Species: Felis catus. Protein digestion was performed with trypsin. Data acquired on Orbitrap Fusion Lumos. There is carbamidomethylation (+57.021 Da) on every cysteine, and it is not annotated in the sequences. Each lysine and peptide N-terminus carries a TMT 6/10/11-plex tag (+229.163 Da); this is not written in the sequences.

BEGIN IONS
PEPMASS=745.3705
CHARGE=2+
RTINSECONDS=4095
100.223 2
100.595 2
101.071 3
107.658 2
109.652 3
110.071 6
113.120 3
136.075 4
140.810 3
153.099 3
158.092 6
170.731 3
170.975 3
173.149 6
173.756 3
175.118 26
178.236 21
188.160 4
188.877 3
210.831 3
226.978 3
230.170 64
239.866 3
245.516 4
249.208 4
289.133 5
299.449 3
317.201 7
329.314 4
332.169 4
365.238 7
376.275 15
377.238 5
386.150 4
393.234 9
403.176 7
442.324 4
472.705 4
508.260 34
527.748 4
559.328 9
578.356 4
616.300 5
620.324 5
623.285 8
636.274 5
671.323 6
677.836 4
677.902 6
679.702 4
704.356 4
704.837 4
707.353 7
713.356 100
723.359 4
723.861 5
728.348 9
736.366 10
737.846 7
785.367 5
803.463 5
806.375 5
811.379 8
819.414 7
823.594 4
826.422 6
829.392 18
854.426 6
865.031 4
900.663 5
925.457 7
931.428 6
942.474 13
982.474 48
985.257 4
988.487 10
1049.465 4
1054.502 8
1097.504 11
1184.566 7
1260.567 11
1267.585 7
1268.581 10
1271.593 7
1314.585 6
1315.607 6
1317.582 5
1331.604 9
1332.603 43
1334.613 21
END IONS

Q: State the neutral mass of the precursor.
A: The value is 1488.726 Da, the product of (m/z − 1.00728) and 2.

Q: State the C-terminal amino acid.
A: Arginine, R.

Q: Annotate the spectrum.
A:
175.118  y1+ +R
819.414  y7+
982.474  y8+ +Y
1097.504  y9+ +D
393.234  b1+ +Y
508.260  b2+ +D
671.323  b3+ +Y
728.348  b4+ +G
829.392  b5+ +T
942.474  b6+ +L
1184.566  b8+ +QN
1315.607  b9+ +M
158.092  y1-NH3+
289.133  y2-NH3+
403.176  y3-NH3+
811.379  b5-H2O+
365.238  a1+
736.366  precursor-H2O++
101.071  Q immonium
136.075  Y immonium
230.170  intact tag

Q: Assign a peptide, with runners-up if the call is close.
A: YDYGTLQNMR
ID confidence: 99%

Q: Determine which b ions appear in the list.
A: b1, b2, b3, b4, b5, b6, b8 and b9.

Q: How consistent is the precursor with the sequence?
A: The theoretical m/z is 745.3690, which gives an error of +2.0 ppm.

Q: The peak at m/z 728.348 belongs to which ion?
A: The peak at m/z 728.348 is b4+: the first 4 residues (YDYG), charge 1+.